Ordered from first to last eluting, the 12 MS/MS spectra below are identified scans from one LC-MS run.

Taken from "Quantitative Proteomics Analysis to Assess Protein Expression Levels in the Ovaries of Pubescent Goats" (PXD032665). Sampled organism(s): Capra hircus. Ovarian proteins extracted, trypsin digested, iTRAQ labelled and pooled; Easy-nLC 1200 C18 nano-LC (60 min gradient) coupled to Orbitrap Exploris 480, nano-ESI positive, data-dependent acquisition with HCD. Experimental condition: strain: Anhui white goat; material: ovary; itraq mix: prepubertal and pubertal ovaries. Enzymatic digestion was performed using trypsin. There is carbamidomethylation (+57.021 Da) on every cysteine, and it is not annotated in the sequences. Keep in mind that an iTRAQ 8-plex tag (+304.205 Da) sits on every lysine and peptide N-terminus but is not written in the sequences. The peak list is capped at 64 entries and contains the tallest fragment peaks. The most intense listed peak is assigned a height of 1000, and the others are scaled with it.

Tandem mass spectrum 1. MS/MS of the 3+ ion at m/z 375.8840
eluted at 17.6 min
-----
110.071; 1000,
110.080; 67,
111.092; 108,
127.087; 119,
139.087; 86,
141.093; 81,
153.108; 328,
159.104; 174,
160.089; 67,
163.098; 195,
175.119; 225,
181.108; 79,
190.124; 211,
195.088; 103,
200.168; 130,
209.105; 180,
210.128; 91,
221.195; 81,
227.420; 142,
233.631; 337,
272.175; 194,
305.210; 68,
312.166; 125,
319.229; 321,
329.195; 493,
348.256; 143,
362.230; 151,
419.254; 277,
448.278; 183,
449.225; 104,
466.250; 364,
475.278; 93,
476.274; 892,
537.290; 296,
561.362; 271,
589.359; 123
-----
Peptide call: GGGIAHGPR (prob. 0.99)
Molecular formula: C41[13C]7H80N17[15N]O13 | Share of listed intensity explained: 69% | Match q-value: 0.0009
Assigned peaks: 110.071 = imm. H; 175.119 = y1; 181.108 = AH-28 internal; 195.088 = HG internal; 209.105 = AH internal; 233.631 = y4^2; 272.175 = y2; 305.210 = intact tag; 312.166 = y3-17; 329.195 = y3; 362.230 = b1; 419.254 = b2; 448.278 = a3; 449.225 = y4-17; 466.250 = y4; 476.274 = b3; 537.290 = y5; 561.362 = a4; 589.359 = b4

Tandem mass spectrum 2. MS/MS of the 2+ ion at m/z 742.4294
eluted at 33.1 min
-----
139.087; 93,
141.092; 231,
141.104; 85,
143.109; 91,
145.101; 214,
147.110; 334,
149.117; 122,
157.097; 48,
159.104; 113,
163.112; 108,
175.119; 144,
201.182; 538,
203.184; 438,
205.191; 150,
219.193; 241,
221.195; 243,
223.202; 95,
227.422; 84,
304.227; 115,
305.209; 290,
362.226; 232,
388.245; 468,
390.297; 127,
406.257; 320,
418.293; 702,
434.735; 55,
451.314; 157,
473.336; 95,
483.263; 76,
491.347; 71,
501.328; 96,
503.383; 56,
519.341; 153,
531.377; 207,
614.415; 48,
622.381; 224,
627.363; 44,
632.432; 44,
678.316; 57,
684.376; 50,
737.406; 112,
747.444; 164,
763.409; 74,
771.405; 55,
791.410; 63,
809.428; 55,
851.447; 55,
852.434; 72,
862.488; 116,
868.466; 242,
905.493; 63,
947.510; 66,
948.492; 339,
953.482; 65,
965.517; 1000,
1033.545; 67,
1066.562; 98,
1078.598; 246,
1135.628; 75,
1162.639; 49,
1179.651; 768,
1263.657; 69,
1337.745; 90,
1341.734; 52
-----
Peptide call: LLTDDGNK (prob. 0.99)
Molecular formula: C50[13C]14H110N16[15N]2O21 | Share of listed intensity explained: 20% | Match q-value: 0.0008
Assigned peaks: 390.297 = a1; 418.293 = b1; 451.314 = y1; 503.383 = a2; 531.377 = b2; 614.415 = b3-18; 622.381 = y3; 632.432 = b3; 737.406 = y4; 747.444 = b4; 852.434 = y5; 862.488 = b5; 953.482 = y6; 1033.545 = b7; 1066.562 = y7
Probably co-isolated: TLPPSGPQNLR/2 at m/z 742.43, with 175.119 = y1; 519.341 = b2; 684.376 = y6; 771.405 = y7; 868.466 = y8; 965.517 = y9; 1078.598 = y10

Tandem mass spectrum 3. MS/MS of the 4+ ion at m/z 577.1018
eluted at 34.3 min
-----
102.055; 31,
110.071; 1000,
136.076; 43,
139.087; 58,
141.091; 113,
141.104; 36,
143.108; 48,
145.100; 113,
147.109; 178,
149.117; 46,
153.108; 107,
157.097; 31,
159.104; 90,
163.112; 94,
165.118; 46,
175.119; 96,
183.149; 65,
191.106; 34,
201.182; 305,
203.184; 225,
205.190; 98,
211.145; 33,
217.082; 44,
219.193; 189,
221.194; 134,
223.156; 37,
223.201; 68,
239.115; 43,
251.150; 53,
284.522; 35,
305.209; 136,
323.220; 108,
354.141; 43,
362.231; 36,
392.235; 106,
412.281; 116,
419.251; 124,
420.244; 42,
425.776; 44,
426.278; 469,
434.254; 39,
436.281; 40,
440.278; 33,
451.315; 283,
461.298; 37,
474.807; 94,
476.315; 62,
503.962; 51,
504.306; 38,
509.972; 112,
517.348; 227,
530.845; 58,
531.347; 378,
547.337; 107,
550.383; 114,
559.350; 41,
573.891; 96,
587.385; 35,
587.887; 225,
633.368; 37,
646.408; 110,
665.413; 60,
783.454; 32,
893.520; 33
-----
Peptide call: NKPILHTDLDVK (prob. 0.99)
Molecular formula: C83[13C]21H177N26[15N]3O28 | Share of listed intensity explained: 47% | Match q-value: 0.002
Assigned peaks: 110.071 = imm. H; 183.149 = PI-28 internal; 211.145 = PI internal; 217.082 = TD internal; 223.156 = LH-28 internal; 251.150 = LH internal; 305.209 = intact tag; 354.141 = HTD internal; 419.251 = b1; 426.278 = b2^2; 451.315 = y1; 474.807 = b3^2; 509.972 = b8^3; 531.347 = b4^2; 550.383 = y2; 587.887 = b5^2; 665.413 = y3; 893.520 = y5

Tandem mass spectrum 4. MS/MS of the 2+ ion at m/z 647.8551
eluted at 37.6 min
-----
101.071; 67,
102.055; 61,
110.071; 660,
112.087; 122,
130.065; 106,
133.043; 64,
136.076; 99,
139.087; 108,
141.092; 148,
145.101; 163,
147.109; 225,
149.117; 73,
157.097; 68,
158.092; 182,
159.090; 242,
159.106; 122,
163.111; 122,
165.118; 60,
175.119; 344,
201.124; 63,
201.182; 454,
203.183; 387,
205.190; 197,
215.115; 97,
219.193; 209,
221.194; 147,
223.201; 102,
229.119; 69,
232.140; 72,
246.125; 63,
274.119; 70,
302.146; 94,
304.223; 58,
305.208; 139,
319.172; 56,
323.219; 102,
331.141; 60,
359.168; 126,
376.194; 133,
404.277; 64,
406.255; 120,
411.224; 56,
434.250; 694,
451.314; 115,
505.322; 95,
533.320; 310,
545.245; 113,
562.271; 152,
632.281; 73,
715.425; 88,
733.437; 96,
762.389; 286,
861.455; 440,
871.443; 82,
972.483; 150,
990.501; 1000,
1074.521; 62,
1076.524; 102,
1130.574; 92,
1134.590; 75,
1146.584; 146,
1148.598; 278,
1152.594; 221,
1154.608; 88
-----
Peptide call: EVISWGSGR (prob. 0.99)
Molecular formula: C50[13C]7H91N16[15N]O17 | Share of listed intensity explained: 38% | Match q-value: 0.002
Assigned peaks: 102.055 = imm. E; 112.087 = imm. R-17; 158.092 = y1-17; 159.090 = imm. W; 175.119 = y1; 215.115 = y2-17; 232.140 = y2; 302.146 = y3-17; 319.172 = y3; 331.141 = SWG internal; 359.168 = y4-17; 376.194 = y4; 406.255 = a1; 434.250 = b1; 505.322 = a2; 533.320 = b2; 545.245 = y5-17; 562.271 = y5; 632.281 = y6-17; 715.425 = b4-18; 733.437 = b4; 762.389 = y7; 861.455 = y8

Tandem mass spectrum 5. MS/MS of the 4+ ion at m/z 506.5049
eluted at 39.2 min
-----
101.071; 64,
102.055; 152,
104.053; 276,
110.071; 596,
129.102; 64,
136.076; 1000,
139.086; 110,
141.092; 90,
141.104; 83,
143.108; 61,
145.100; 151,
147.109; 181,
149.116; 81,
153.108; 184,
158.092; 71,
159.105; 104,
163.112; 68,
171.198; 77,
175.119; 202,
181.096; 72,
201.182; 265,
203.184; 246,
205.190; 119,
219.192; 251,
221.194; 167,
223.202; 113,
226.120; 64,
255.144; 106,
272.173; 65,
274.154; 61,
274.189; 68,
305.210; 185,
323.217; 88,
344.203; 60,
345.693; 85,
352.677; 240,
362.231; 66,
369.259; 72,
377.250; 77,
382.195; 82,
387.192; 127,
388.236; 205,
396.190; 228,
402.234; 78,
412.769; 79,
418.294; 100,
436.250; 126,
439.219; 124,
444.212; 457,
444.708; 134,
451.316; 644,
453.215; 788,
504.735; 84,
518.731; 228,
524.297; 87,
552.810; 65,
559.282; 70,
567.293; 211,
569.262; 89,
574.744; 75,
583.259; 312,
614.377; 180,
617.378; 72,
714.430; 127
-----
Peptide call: MMHSNMEMLYK (prob. 0.99)
Molecular formula: C73[13C]14H143N21[15N]2O23S4 | Share of listed intensity explained: 54% | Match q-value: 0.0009
Assigned peaks: 102.055 = imm. E; 104.053 = imm. M; 110.071 = imm. H; 136.076 = imm. Y; 305.210 = intact tag; 352.677 = b3^2; 387.192 = b4-18^2; 396.190 = b4^2; 436.250 = b1; 444.212 = b5-18^2; 451.316 = y1; 453.215 = b5^2; 518.731 = b6^2; 567.293 = b2; 574.744 = b7-17^2; 583.259 = b7^2; 614.377 = y2

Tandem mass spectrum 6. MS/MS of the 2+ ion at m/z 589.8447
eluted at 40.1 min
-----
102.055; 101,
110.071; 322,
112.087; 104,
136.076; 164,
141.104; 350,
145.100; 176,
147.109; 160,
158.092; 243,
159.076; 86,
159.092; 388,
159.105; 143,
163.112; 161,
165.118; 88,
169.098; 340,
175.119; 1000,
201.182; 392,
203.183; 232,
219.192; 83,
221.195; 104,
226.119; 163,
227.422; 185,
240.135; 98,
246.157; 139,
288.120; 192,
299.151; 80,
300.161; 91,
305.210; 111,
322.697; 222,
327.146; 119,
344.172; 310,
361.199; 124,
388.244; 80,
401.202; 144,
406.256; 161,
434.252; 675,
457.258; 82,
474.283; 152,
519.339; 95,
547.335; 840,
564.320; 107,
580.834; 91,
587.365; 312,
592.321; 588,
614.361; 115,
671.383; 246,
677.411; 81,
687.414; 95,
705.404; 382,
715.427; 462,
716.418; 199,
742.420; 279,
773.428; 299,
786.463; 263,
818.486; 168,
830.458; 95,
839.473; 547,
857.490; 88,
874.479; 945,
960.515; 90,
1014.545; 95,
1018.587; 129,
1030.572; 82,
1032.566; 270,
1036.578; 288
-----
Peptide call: TGEILWR (prob. 0.99)
Molecular formula: C47[13C]7H87N14[15N]O14 | Share of listed intensity explained: 33% | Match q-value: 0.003
Assigned peaks: 102.055 = imm. E; 112.087 = imm. R-17; 158.092 = y1-17; 159.092 = imm. W; 175.119 = y1; 305.210 = intact tag; 344.172 = y2-17; 361.199 = y2; 406.256 = b1; 457.258 = y3-17; 474.283 = y3; 564.320 = a3; 580.834 = precursor-18^2; 587.365 = y4; 592.321 = b3; 677.411 = a4; 705.404 = b4; 716.418 = y5; 773.428 = y6; 818.486 = b5
Probably co-isolated: ELPAAAAPAGPASLAR/3 at m/z 589.67, with 246.157 = y2; 547.335 = b2; 614.361 = y6; 671.383 = y7; 715.427 = b4; 742.420 = y8; 786.463 = b5; 839.473 = y9

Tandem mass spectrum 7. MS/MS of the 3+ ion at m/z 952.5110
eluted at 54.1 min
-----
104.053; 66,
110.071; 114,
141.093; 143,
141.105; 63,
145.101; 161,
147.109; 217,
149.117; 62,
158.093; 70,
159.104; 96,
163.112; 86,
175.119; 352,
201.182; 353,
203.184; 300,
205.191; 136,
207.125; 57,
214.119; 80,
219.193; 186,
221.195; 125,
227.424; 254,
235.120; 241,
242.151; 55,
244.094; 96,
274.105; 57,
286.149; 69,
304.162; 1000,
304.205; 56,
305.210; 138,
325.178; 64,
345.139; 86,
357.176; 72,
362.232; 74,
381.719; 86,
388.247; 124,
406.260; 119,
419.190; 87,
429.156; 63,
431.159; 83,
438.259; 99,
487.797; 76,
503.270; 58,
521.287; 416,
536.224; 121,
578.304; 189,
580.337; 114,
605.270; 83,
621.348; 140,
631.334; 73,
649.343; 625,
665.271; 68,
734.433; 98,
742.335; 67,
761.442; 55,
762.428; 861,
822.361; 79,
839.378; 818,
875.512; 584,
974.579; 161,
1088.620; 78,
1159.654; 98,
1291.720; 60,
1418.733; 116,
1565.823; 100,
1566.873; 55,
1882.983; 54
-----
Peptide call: TDGALLVNAMFFKPHWDER (prob. 0.99)
Molecular formula: C117[13C]14H199N33[15N]2O34S | Share of listed intensity explained: 69% | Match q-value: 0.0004
Assigned peaks: 104.053 = imm. M; 110.071 = imm. H; 158.093 = y1-17; 175.119 = y1; 207.125 = PH-28 internal; 214.119 = VN internal; 235.120 = PH internal; 242.151 = GAL internal; 244.094 = DGA internal; 286.149 = y2-18; 304.162 = y2; 305.210 = intact tag; 357.176 = DGAL internal; 406.260 = b1; 419.190 = y3; 503.270 = b2-18; 521.287 = b2; 536.224 = PHWD internal; 578.304 = b3; 605.270 = y4; 621.348 = a4; 631.334 = b4-18; 649.343 = b4; 665.271 = PHWDE internal; 734.433 = a5; 742.335 = y5; 762.428 = b5; 822.361 = y6-17; 839.378 = y6; 875.512 = b6; 974.579 = b7; 1088.620 = b8; 1159.654 = b9; 1418.733 = y8; 1565.823 = y9

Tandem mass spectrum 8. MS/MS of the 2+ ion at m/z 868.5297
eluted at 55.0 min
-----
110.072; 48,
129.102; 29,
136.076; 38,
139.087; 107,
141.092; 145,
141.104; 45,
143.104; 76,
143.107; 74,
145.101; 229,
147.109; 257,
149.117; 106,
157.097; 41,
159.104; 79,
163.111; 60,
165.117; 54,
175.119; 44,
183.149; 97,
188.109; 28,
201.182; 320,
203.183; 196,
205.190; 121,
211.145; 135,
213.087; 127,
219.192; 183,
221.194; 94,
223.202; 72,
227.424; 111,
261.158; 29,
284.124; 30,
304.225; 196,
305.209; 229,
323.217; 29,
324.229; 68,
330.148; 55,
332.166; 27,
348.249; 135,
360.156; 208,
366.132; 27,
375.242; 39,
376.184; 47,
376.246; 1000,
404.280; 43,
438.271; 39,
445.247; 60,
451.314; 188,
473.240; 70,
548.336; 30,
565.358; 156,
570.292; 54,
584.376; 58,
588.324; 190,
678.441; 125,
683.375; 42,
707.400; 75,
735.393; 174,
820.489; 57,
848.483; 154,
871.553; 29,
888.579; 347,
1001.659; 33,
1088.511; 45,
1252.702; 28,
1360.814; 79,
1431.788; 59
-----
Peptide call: APDFLPLLNK (prob. 0.99)
Molecular formula: C68[13C]14H134N18[15N]2O20 | Share of listed intensity explained: 47% | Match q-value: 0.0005
Assigned peaks: 305.209 = intact tag; 324.229 = LPL internal; 348.249 = a1; 360.156 = PDF internal; 376.184 = DFL internal; 376.246 = b1; 438.271 = PLLN internal; 451.314 = y1; 548.336 = y2-17; 565.358 = y2; 570.292 = PDFLP internal; 588.324 = b3; 678.441 = y3; 683.375 = PDFLPL internal; 707.400 = a4; 735.393 = b4; 848.483 = b5; 871.553 = y5-17; 888.579 = y5; 1001.659 = y6; 1360.814 = y9

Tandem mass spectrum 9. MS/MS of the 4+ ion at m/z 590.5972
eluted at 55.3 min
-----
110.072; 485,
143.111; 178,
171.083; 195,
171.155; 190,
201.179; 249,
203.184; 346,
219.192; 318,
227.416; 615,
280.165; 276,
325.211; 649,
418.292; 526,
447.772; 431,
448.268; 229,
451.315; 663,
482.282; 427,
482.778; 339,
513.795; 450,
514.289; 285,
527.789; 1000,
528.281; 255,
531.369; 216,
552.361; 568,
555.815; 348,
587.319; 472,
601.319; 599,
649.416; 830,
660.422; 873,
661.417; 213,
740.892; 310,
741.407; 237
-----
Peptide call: LLEPHCFPLSLVPTK (prob. 0.99)
Molecular formula: C96[13C]14H179N25[15N]2O27S | Share of listed intensity explained: 54% | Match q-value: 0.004
Assigned peaks: 110.072 = imm. H; 325.211 = y3^2; 418.292 = b1; 447.772 = b5^2; 451.315 = y1; 527.789 = b6^2; 552.361 = y2; 601.319 = b7^2; 649.416 = y3; 660.422 = b3; 740.892 = b10-18^2

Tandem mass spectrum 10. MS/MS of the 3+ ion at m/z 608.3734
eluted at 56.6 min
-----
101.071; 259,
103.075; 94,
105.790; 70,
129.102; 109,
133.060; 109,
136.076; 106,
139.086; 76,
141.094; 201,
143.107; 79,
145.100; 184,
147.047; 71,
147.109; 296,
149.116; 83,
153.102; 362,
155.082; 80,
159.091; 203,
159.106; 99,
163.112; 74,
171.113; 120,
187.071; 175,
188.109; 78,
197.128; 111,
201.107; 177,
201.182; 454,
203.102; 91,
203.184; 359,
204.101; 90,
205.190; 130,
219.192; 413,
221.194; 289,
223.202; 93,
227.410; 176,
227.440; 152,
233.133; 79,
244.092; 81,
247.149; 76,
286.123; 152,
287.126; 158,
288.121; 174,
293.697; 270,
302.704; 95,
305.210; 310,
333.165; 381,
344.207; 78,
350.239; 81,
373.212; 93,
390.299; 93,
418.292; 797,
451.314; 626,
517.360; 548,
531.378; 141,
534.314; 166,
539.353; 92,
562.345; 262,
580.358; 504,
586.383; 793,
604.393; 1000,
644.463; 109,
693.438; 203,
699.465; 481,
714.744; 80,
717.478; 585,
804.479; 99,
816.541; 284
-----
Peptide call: LVSIVADQLEK (prob. 0.99)
Molecular formula: C68[13C]14H143N19[15N]2O24 | Share of listed intensity explained: 50% | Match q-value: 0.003
Assigned peaks: 101.071 = imm. Q; 171.113 = VA internal; 187.071 = AD internal; 244.092 = DQ internal; 305.210 = intact tag; 390.299 = a1; 418.292 = b1; 451.314 = y1; 517.360 = b2; 562.345 = y2-18; 580.358 = y2; 586.383 = b3-18; 604.393 = b3; 693.438 = y3; 699.465 = b4-18; 717.478 = b4; 816.541 = b5

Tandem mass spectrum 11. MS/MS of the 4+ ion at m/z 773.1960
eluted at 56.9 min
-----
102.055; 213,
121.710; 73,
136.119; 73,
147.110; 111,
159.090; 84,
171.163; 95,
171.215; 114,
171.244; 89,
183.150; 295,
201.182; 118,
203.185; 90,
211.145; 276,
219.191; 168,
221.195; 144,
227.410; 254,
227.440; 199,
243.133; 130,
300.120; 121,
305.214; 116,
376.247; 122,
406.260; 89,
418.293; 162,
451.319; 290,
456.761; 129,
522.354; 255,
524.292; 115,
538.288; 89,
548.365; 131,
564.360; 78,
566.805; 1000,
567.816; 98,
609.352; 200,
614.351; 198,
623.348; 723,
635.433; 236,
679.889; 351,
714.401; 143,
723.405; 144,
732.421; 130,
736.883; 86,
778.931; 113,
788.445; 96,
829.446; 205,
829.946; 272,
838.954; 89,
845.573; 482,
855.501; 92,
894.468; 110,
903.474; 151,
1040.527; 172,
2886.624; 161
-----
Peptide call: ATHLGAGYGLLSETELEVVPIIAK (prob. 0.99)
Molecular formula: C127[13C]14H233N33[15N]2O41 | Share of listed intensity explained: 62% | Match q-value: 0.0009
Assigned peaks: 102.055 = imm. E; 183.150 = PI-28 internal; 211.145 = PI internal; 243.133 = EL internal; 305.214 = intact tag; 376.247 = b1; 451.319 = y1; 456.761 = b7^2; 522.354 = y2; 538.288 = b8^2; 566.805 = b9^2; 614.351 = b3; 623.348 = b10^2; 635.433 = y3; 679.889 = b11^2; 714.401 = b12-18^2; 723.405 = b12^2; 778.931 = b13-18^2; 829.446 = b14-18^2; 829.946 = b14-18^2+i; 845.573 = y5; 855.501 = b6

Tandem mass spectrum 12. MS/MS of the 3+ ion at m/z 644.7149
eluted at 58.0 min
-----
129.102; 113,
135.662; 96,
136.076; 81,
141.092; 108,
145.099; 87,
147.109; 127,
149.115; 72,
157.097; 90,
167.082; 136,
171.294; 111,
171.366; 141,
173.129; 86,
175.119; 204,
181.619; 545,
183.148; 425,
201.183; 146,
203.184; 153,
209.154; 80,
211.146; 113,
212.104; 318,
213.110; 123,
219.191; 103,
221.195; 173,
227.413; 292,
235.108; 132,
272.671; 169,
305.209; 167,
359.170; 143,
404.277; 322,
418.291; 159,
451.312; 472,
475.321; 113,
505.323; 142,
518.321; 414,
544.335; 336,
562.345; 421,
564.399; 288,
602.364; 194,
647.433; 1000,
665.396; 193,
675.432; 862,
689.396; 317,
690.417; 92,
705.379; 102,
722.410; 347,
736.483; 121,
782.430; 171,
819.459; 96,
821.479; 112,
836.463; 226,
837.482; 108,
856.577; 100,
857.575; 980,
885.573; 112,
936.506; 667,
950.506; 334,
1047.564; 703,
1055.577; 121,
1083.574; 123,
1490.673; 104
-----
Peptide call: VNFGVDFLTAIK (prob. 0.99)
Molecular formula: C77[13C]14H146N20[15N]2O23 | Share of listed intensity explained: 24% | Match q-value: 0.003
Assigned peaks: 305.209 = intact tag; 404.277 = b1; 451.312 = y1; 518.321 = b2; 564.399 = y2; 665.396 = b3; 705.379 = b4-17; 722.410 = b4; 736.483 = y4; 821.479 = b5; 936.506 = b6; 1055.577 = a7; 1083.574 = b7